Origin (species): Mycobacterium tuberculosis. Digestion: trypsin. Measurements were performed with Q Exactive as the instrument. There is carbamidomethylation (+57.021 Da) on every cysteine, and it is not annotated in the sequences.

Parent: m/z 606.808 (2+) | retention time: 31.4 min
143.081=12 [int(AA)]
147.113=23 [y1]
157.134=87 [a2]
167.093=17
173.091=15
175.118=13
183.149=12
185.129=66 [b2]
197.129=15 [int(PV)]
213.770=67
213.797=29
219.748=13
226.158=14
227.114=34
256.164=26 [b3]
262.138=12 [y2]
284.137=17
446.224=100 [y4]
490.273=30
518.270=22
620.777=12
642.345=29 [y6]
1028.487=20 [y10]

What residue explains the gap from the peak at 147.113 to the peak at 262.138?
The gap amounts to 115.025; the matching residue is aspartate (D) at residue mass 115.027.

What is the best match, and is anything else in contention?
1) ALAAEDPVPSDK [confident]

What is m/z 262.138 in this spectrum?
You are looking at y2 at m/z 262.138, which corresponds to the last 2 residues (DK), charge 1+.